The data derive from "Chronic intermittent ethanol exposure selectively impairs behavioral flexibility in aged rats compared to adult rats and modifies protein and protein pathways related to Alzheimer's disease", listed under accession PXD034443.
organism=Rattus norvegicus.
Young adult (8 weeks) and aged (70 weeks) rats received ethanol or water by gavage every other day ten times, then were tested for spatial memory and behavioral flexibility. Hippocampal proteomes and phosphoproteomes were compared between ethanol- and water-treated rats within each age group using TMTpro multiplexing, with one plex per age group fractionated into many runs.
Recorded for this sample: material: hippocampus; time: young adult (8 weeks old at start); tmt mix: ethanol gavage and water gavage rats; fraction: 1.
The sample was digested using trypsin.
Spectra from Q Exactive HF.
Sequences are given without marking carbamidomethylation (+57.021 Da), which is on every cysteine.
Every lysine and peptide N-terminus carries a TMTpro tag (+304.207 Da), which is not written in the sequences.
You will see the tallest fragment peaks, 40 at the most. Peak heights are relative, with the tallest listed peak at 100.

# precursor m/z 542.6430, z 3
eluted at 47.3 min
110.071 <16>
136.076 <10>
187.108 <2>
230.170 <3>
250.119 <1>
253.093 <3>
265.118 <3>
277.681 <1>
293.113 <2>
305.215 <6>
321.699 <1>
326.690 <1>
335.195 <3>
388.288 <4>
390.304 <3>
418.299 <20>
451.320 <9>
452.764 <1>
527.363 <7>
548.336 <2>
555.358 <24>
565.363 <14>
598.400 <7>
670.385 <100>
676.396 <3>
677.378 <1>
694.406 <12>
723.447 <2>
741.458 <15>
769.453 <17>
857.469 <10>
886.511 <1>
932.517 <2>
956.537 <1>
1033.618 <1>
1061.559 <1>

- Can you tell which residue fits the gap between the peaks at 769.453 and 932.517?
  A residue mass of 163.063, that of tyrosine (Y), matches the observed gap of 163.064.

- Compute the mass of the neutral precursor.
  Take the m/z, subtract 1.00728, multiply what remains by 3, and you get 1624.907 Da.

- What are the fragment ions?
  451.320 → y1
565.363 → y2
694.406 → y3
857.469 → y4
956.537 → y5
418.299 → b1
555.358 → b2
670.385 → b3
769.453 → b4
932.517 → b5
1061.559 → b6
548.336 → y2-NH3
676.396 → y3-H2O
677.378 → y3-NH3
326.690 → b3-H2O++
390.304 → a1
527.363 → a2
741.458 → a4
253.093 → HD internal
265.118 → YE-CO internal
293.113 → YE internal
110.071 → H immonium
136.076 → Y immonium
305.215 → cleaved tag

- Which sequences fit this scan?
  1. LHDVYENK: 0.99

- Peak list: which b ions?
  b1, b2, b3, b4, b5 and b6.

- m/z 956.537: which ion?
  m/z 956.537 represents y5, namely the last 5 residues (VYENK), charge 1+.

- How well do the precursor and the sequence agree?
  Theory gives m/z 542.6429; the error is then +0.1 ppm.